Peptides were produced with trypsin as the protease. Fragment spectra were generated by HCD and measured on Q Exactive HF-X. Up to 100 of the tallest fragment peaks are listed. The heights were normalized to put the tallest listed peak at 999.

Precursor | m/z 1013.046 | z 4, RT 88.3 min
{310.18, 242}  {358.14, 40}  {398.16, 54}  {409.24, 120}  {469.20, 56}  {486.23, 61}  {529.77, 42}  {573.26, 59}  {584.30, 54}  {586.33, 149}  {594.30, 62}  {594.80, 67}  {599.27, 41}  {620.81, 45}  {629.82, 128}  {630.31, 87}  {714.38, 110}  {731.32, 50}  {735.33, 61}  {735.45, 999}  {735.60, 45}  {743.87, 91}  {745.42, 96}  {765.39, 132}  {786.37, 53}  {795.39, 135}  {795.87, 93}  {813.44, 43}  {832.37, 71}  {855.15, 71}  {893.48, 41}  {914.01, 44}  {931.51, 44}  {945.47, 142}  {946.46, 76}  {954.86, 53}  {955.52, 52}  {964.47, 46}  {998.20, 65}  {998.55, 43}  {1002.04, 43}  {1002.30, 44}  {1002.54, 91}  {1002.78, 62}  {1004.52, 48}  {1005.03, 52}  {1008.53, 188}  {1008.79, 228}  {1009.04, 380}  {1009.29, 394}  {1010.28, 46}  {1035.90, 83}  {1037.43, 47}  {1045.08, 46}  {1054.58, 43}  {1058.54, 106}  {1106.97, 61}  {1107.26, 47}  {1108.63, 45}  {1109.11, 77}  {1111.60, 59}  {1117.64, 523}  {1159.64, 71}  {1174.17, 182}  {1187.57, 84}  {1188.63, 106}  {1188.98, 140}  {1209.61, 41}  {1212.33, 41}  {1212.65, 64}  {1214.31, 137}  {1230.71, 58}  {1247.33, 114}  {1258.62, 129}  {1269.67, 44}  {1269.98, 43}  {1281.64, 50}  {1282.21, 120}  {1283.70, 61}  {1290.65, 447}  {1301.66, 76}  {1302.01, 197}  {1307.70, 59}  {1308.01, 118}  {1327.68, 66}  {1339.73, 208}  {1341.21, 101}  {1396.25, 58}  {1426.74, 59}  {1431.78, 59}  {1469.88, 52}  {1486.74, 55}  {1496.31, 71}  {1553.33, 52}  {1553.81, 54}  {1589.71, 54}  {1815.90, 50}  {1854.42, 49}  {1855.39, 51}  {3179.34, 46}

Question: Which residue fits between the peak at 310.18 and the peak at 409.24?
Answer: Spacing 99.06 -> valine (V), residue mass 99.07.

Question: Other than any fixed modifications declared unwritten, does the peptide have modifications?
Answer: No, none.

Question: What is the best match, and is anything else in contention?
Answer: KDGNASGTTLLEALDCILPPTRPTDKPLRLPLQDVYK - very high, 98%

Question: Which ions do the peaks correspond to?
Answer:
  735.45 y12^2
  1117.64 y19^2
  1290.65 b25^2
  1009.29 p-NH3^4 13C2
  1009.04 p-NH3^4 13C
  310.18 y2
  1008.79 p-NH3^4
  1339.73 y23^2
  1008.53 p-H2O^4
  1174.17 y20^2
  945.47 b10
  1214.31 b34^3
  795.39 b16^2
  1258.62 b13
  629.82 b13^2
  1282.21 y22^2
  409.24 y3
  1247.33 b35^3
  1058.54 b11
  745.42 y19^3
  743.87 b15^2
  1187.57 b12
  1109.11 y19-NH3^2
  1159.64 y31^3
  855.15 y22^3
  1496.31 y26^2
  832.37 b9
  594.80 b12^2 13C
  594.30 b12^2
  486.23 b5
  1106.97 y29^3
  573.26 b6
  1431.78 y25^2
  1307.70 y36^3
  1230.71 y21^2
  469.20 b5-NH3
  1486.74 b15
  398.16 b4-NH3
  786.37 b16-H2O^2
  954.86 y25^3
  1469.88 y12
  1281.64 b25-H2O^2
  1815.90 b18
  731.32 b8
  620.81 b13-H2O^2
  1108.63 y19-H2O^2
  529.77 b11^2
  893.48 y23^3
  1212.33 y33^3
  358.14 DGNA internal

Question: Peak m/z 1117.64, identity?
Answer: The ion at m/z 1117.64 is y19^2, corresponding to the last 19 residues (PPTRPTDKPLRLPLQDVYK), charge 2+.

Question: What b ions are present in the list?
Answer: b5, b6, b8, b9, b10, b11, b12, b13, b15, b16, b18, b25, b34 and b35.

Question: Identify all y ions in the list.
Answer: y2, y3, y12, y19, y20, y21, y22, y23, y25, y26, y29, y31, y33 and y36.

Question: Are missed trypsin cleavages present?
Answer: 2 left uncut: after K1 and R29.